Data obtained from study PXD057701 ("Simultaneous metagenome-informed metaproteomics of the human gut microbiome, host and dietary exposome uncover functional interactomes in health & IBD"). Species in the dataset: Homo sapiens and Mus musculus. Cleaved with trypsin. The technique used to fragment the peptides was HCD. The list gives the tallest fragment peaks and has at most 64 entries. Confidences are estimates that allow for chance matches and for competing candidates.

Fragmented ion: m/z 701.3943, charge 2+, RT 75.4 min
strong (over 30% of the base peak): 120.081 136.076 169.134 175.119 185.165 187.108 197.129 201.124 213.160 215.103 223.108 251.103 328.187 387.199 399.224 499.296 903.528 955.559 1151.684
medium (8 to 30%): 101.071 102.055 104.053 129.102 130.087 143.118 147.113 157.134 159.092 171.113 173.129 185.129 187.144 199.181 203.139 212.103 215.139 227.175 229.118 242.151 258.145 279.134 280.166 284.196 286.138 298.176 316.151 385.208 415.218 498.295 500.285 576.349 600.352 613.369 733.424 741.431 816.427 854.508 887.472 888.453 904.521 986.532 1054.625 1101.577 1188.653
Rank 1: SYPVTLQLLPDR
Reliability: high, 99%
Modifications: none
Formula: C64H104N16O19
Monoisotopic mass: 1400.7664 Da
Precursor mass error: +5.5 ppm
Intensity explained: 31%
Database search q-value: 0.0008
Measured neutral mass: 1400.774 Da
Order not fixed by the main ion series: S1-Y2, P10-D11
Peak assignments:
immonium Q 101.07
immonium Y 136.08
y1 175.12
a2 223.11
b2 251.10
internal-PVT-H2O 280.17
internal-PVT 298.18
y3 387.20
y4 500.29
y10 2+ 576.35
y5 613.37
y6 741.43
y7 854.51
y8 955.56
y9 1054.63
y10 1151.68